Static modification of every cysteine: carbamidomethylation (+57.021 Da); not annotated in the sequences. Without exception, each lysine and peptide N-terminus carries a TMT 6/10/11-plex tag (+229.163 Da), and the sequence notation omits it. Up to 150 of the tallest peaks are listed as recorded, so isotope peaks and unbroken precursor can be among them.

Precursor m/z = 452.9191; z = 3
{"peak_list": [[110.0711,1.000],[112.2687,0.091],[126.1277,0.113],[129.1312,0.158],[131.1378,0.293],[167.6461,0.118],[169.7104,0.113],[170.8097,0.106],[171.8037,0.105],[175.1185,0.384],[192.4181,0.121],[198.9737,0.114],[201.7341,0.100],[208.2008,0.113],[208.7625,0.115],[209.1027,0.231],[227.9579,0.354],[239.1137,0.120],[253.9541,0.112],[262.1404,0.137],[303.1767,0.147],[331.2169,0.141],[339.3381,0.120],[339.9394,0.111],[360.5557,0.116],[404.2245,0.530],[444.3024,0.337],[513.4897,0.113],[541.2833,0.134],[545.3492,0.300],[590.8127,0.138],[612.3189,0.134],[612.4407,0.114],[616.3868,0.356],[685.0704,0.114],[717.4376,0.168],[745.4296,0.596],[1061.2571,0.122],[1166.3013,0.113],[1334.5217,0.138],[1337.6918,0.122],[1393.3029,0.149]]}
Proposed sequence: TITAEAHTGAR
Conf.: 0.99
Not ruled out: none
Calculated monoisotopic mass: 1355.7360 Da | Explained intensity: 64% | Bonds covered: 9 of 10 | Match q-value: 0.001 | Protein: Spondin-1 (fat-spondin, Q7KN04) | Residues: 81-91 | Organism: Drosophila melanogaster | Neutral mass: 1355.735 Da | Cleavage: one end was not made by the enzyme | Order not shown by the fragments: G9-A10
Peak annotations: 110.0711 = imm. H; 745.4296 = b5; 404.2245 = y4; 175.1185 = y1; 616.3868 = b4; 444.3024 = b2; 545.3492 = b3; 131.1378 = reporter; 209.1027 = internal AH; 717.4376 = a5; 129.1312 = reporter; 303.1767 = y3; 331.2169 = b1; 262.1404 = y5-H2O++; 612.3189 = y6; 541.2833 = y5; 239.1137 = internal HT; 126.1277 = reporter

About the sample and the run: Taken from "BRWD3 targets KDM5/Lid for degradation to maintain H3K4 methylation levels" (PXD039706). Sampled organism(s): Drosophila melanogaster. Conditions of this sample: material: embryos; time: 18-24 h after egg laying; extract: anti-HA immunoprecipitation; mixed conditions: BRWD3-HA IP and Oregon-R control IP, 3 replicates each. Proteolysis was carried out with trypsin. Spectra were acquired by HCD fragmentation; the instrument was Orbitrap Fusion.